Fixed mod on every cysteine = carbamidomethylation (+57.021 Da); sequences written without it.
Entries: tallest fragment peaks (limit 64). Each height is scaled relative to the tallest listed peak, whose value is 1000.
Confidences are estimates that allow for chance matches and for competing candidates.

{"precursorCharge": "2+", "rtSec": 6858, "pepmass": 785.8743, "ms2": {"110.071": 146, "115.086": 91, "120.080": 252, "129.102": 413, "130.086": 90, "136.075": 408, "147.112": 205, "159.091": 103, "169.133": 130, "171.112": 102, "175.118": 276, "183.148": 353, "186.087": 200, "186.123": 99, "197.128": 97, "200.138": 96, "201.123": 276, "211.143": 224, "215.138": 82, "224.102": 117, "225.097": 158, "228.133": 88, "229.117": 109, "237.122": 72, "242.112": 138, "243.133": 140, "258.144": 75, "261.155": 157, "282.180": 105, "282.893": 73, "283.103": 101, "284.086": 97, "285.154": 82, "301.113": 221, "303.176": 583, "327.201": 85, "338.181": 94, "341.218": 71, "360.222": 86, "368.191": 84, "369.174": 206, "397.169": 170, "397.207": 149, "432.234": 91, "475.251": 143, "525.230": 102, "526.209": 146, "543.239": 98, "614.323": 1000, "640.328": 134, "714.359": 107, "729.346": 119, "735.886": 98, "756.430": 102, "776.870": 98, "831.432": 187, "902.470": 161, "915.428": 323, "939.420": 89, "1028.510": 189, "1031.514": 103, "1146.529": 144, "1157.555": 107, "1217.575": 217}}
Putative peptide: QGDLEIWDPVDQR
Confidence: strong, 90%
PTMs: none
Theoretical neutral mass: 1569.7423 Da
Error: -5.3 ppm
Cleavages seen: 9 of 12
Protein match: 1-phosphatidylinositol 4,5-bisphosphate phosphodiesterase gamma (plcg2, A0A671USD7)
Species: Sparus aurata
Neutral mass: 1569.734 Da
Residues whose order the peaks leave open: Q1-G2, P9-D11
Identified fragments:
y5+: 614.323
y2+: 303.176
y7+: 915.428
y1+: 175.118
b3+: 301.113
b2+: 186.087
y8+: 1028.510
b4-NH3+: 397.169
b5-NH3+: 526.209
y6+: 729.346
y9+: 1157.555
Imm-W: 159.091
b5-H2O+: 525.230
b3-H2O+: 283.103
b5+: 543.239
precursor-H2O++: 776.870
b3-NH3+: 284.086
b8-H2O+: 939.420

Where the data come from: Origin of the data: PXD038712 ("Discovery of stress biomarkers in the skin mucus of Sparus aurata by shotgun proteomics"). The sample is from Sparus aurata. Experimental condition: material: skin mucus; treatment: hypoxia. Peptides were generated by digestion with trypsin. Instrument for these spectra: Q Exactive.